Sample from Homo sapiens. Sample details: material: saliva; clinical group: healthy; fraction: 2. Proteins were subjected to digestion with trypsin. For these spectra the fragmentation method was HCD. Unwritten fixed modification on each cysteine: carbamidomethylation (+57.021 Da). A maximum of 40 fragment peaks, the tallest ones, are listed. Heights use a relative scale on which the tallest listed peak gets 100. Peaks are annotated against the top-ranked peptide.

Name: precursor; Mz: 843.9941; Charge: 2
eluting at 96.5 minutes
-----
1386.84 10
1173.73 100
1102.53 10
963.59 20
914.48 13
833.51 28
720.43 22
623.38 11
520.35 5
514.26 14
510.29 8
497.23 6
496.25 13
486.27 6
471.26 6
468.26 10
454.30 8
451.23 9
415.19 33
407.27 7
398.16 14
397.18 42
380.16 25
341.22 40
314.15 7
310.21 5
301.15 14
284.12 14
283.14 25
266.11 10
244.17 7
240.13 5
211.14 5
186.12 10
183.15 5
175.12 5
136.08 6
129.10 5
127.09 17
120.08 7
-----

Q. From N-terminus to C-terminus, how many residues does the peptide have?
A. 15 residues.

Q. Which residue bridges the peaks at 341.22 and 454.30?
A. The step is 113.08; leucine or isoleucine (L/I) has residue mass 113.08 and matches it.

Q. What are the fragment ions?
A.
244.17	y2 +PK
341.22	y3 +P
454.30	y4 +L
963.59	y9
1173.73	y11 +PL
1386.84	y13 +NV
301.15	b2 +[Carbamyl]-EK
415.19	b3 +N
514.26	b4 +V
129.10	y1-H2O
283.14	b2-H2O
284.12	b2-NH3
397.18	b3-H2O
398.16	b3-NH3
496.25	b4-H2O
497.23	b4-NH3
486.27	a4
183.15	internal PL-CO
211.14	internal PL
310.21	internal VPL
407.27	internal VPLP
510.29	internal PVIAE
520.35	internal PLPVI
623.38	internal PVIAEL

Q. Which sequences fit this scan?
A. [Carbamyl]-EKNVPLPVIAELPPK
Assignment confidence: 99%

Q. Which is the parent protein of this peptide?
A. Immunoglobulin heavy constant mu (IGHM, P01871), residues 98 to 112.

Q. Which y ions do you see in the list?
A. y2, y3, y4, y9, y11 and y13.

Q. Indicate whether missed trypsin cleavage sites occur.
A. No cut occurred after K2, so the count is 1.

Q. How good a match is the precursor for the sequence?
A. The computed m/z is 843.9931; the error is therefore +1.2 ppm.